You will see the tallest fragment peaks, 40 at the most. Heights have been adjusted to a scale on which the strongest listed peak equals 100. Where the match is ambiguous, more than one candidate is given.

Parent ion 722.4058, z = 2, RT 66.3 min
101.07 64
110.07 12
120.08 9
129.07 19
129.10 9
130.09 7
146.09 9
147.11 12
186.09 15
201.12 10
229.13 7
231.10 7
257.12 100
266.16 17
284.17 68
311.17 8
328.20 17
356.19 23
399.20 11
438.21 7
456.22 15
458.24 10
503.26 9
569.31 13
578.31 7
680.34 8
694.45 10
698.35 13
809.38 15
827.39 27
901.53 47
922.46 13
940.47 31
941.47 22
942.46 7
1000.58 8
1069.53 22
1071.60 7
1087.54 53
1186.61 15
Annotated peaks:
147.11	y1 +K
578.31	y5
901.53	y8 +PLI
129.10	y1-H2O
130.09	y1-NH3
101.07	imm Q
What it could be:
- VDLSQPLIATCRK - fairly high
Calculated monoisotopic mass: 1442.7915 Da
Precursor mass error: +3.8 ppm
Protein match: Thiosulfate sulfurtransferase (Tst, P52196)
Position in protein: 238-250
Taxon: Mus musculus
Observed mass: 1442.797 Da
Residues the ladder does not order: V1-Q5, P6-I8, A9-R12

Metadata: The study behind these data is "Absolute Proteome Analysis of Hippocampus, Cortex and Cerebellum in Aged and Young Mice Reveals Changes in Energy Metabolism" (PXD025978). Organism: Mus musculus. Brain regions lysed in SDS; MED FASP digestion with LysC then trypsin without cysteine alkylation; LC-MS/MS on Q Exactive HF; MaxQuant analysis with total protein approach quantification. Sample conditions: strain: C57BL/10J; extract: SDS lysate, MED FASP LysC and trypsin digest. Peptides were produced with trypsin as the protease. The measurements used Q Exactive HF as the mass spectrometer and HCD for fragmentation.